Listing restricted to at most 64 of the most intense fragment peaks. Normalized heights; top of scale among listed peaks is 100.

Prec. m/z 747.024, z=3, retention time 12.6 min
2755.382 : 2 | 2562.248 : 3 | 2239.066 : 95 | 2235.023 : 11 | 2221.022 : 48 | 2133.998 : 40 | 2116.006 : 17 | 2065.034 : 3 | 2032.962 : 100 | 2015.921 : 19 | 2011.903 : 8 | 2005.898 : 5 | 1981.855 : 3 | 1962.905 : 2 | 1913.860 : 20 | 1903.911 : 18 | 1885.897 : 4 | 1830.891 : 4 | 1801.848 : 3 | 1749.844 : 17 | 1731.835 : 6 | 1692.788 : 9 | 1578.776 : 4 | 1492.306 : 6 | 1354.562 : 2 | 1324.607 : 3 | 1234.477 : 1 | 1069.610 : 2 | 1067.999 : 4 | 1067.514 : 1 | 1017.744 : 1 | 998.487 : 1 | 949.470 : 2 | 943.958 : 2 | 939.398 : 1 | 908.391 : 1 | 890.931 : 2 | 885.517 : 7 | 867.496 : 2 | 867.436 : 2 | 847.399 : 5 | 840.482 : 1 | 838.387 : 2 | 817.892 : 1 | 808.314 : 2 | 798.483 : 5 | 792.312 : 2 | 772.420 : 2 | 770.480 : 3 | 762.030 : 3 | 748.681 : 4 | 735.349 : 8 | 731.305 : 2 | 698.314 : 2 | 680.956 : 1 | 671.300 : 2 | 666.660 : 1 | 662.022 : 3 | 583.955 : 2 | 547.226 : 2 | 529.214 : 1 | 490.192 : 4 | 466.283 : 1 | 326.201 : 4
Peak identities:
m/z 547.226: y6
m/z 1354.562: y14
m/z 798.483: b7
m/z 885.517: b8
m/z 1069.610: b10
m/z 1578.776: b15
m/z 1692.788: b16
m/z 1749.844: b17
m/z 1903.911: b19
m/z 2032.962: b20
m/z 2133.998: b21
m/z 1067.514: b21++
m/z 529.214: y6-H2O
m/z 867.496: b8-H2O
m/z 838.387: b16-NH3++
m/z 1731.835: b17-H2O
m/z 1885.897: b19-H2O
m/z 943.958: b19-NH3++
m/z 2015.921: b20-NH3
m/z 2116.006: b21-H2O
m/z 770.480: a7
m/z 2239.066: parent
Interpretation: KKPSPFLSPSGDHEANGPGETS
ID confidence: 90%
Modifications: none
Molecular formula: C96H147N27O35
Theoretical neutral mass: 2238.0553 Da
Bonds covered: 9 of 21
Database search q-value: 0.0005
Stretches of unproven order: K1-L7, P9-S10, G11-A15, P18-G19

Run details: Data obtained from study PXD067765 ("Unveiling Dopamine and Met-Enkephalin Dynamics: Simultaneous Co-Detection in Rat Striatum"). This one is from Rattus norvegicus. Sample details: material: striatal slice releasate; extract: C18 microbead capture. Digestion: none; peptides measured without protease treatment. Spectrometer: timsTOF Pro 2.